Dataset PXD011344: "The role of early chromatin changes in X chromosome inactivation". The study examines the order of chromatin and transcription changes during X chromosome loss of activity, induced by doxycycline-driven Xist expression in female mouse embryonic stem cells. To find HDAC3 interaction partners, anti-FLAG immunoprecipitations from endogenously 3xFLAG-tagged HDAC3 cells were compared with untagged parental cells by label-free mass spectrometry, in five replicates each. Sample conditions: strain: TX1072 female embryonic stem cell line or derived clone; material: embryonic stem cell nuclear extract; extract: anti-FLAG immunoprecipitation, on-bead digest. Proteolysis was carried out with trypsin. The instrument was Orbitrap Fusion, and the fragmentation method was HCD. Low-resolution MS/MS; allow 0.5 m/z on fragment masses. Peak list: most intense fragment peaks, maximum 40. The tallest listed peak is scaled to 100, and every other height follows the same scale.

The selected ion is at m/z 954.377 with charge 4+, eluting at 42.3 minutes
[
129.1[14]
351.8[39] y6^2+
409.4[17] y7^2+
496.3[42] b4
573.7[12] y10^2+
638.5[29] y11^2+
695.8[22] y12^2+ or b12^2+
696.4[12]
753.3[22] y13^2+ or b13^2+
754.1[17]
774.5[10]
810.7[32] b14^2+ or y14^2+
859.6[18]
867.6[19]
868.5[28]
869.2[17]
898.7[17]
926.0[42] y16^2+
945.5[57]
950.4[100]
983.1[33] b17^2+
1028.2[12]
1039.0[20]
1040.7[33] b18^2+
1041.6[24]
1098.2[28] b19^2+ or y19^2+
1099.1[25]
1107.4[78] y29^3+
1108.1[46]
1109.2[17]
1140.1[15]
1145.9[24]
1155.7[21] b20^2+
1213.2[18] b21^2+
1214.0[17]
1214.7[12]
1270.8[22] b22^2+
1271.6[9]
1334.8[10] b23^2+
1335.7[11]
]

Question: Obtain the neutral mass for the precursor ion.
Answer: 3813.479 Da [(m/z − 1.00728) × 4].

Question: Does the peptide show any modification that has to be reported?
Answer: The answer is no.

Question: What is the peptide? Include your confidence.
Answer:
* SHRDPFFGGMTRDDDDDDDDDDEAEEDRGAWGR | very high

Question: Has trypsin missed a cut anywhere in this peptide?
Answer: Count: 3. Location: after R3, R12 and R28.